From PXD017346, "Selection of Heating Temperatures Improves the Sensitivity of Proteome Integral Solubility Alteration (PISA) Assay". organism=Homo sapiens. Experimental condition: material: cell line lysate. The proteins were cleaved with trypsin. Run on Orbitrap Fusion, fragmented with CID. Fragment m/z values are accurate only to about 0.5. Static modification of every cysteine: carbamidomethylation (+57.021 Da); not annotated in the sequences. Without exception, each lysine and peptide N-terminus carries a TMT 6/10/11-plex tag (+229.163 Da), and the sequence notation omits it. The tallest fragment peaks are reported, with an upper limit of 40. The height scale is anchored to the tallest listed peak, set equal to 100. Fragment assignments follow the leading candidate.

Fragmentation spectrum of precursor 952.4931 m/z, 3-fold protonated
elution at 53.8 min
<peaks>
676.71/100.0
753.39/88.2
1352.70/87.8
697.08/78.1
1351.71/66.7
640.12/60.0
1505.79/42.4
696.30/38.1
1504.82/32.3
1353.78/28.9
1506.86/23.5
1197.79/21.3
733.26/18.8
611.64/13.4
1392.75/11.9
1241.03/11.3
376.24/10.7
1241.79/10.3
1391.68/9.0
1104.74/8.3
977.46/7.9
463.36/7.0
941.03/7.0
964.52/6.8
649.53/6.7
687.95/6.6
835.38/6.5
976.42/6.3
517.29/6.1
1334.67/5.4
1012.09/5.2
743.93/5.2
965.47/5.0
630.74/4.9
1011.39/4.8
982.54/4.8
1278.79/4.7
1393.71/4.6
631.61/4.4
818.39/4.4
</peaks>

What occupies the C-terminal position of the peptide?
K, that is, lysine.

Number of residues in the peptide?
It contains 22 residues.

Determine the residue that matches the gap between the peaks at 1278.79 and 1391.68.
The observed gap, 112.89, agrees with the residue mass of leucine or isoleucine (L/I), 113.08.

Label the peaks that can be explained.
* 376.24 = y1 or a2
* 463.36 = y2
* 611.64 = b9^2+
* 640.12 = b10^2+
* 649.53 = y4
* 676.71 = y10^2+
* 696.30 = b11^2+
* 733.26 = y11^2+
* 743.93 = b12-18^2+
* 753.39 = b12^2+
* 835.38 = y5
* 982.54 = y6
* 1241.03 = b21^2+
* 1278.79 = b10
* 1334.67 = y10-17
* 1351.71 = y10
* 1391.68 = b11
* 1504.82 = b12

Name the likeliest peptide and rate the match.
1. SSLSCSLQEGLIPGSQFWDASK - 99%